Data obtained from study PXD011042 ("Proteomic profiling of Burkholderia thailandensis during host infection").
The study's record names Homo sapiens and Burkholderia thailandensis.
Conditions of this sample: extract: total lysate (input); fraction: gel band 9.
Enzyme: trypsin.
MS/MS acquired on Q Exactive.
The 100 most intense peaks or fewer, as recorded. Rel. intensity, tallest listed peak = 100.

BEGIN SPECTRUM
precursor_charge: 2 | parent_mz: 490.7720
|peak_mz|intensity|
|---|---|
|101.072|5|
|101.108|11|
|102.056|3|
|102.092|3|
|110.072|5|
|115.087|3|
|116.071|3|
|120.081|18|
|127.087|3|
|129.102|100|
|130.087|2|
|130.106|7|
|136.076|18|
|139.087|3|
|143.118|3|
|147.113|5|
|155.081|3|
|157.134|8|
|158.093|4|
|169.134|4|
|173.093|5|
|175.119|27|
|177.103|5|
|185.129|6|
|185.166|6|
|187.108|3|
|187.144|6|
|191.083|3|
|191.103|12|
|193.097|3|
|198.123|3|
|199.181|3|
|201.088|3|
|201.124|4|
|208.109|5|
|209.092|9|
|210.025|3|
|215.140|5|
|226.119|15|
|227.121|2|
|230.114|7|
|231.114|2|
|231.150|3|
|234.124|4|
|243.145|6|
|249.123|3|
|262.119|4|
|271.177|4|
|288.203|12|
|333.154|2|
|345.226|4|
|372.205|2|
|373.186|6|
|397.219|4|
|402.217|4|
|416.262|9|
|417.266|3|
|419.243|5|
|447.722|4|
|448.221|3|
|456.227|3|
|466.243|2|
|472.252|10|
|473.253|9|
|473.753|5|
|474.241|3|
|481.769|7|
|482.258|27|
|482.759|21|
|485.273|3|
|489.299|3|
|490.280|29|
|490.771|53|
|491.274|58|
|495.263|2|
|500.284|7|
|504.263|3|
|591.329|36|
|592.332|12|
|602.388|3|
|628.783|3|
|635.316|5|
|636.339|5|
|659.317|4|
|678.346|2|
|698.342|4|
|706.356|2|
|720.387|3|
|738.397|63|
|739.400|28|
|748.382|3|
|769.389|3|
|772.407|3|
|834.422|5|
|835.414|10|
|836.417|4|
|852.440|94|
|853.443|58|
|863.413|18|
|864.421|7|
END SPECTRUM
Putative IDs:
* KNFTAMLR, 0.99
Elemental formula: C43H73N13O11S
Bond coverage: 6 of 7
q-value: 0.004
From protein: Malate dehydrogenase 1 (mdh1, Q2T7J2)
Organism: Burkholderia thailandensis
Fragment ions:
* 101.108 = a1
* 120.081 = immonium F
* 155.081 = internal-TA-H2O
* 158.093 = y1-NH3
* 173.093 = internal-TA
* 175.119 = y1
* 226.119 = b2-NH3
* 227.121 = b2-NH3 M+1
* 231.114 = internal-FT-H2O
* 234.124 = internal-NF-CO
* 243.145 = b2
* 249.123 = internal-FT
* 262.119 = internal-NF
* 271.177 = y2-NH3
* 288.203 = y2
* 372.205 = b3-H2O
* 373.186 = b3-NH3
* 402.217 = y3-NH3
* 419.243 = y3
* 481.769 = precursor-H2O^2
* 482.258 = precursor-NH3^2
* 482.759 = precursor-NH3^2 M+1
* 490.771 = precursor^2
* 491.274 = precursor^2 M+1
* 591.329 = y5
* 592.332 = y5 M+1
* 720.387 = y6-H2O
* 738.397 = y6
* 739.400 = y6 M+1
* 834.422 = y7-H2O
* 835.414 = y7-NH3
* 836.417 = y7-NH3 M+1
* 852.440 = y7
* 853.443 = y7 M+1